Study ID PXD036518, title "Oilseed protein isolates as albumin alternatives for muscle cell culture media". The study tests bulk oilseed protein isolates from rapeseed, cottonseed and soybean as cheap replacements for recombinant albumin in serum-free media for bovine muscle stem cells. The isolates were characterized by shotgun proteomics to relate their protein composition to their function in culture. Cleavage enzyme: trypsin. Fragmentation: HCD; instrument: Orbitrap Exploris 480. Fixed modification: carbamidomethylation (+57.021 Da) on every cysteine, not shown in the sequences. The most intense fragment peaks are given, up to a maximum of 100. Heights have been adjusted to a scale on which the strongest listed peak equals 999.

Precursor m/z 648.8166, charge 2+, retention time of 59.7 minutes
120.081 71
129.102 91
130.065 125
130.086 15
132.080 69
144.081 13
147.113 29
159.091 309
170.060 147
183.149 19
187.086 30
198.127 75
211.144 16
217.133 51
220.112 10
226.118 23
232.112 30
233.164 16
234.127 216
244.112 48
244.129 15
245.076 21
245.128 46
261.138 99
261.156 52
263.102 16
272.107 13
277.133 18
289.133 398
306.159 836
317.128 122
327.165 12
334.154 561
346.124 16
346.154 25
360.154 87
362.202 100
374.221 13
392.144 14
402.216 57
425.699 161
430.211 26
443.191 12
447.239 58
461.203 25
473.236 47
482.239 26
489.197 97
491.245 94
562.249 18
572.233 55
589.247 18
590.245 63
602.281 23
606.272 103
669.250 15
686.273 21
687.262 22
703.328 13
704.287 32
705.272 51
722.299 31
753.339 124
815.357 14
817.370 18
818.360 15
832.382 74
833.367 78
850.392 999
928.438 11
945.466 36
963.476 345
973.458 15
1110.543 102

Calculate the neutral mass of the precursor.
Applying (m/z − 1.00728) × 2 yields 1295.619 Da.

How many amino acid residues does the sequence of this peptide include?
10 residues in total.

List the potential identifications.
1) WFLPFDETNK: high, 99%

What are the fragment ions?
{"immonium F": 120.081, "y_1-H2O": 129.102, "y_1-NH3": 130.086, "y_1": 147.113, "immonium W": 159.091, "int LP-CO": 183.149, "int LP": 211.144, "int PF-CO": 217.133, "y_2-NH3": 244.129, "int DE": 245.076, "int PF": 245.128, "y_2": 261.156, "int FD": 263.102, "a_2": 306.159, "b_2": 334.154, "int DET": 346.124, "int PFD": 360.154, "y_3": 362.202, "int FDE": 392.144, "y_7(2+)": 425.699, "b_3": 447.239, "y_4-H2O": 473.236, "y_8(2+)": 482.239, "int PFDE": 489.197, "y_4": 491.245, "y_5-NH3": 589.247, "int PFDET": 590.245, "y_5": 606.272, "int PFDETN": 704.287, "y_6": 753.339, "y_7-H2O": 832.382, "y_7-NH3": 833.367, "y_7": 850.392, "y_8-H2O": 945.466, "y_8": 963.476, "y_9": 1110.543}

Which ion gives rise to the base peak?
The ion at m/z 850.392 is y_7, corresponding to the last 7 residues (PFDETNK), charge 1+.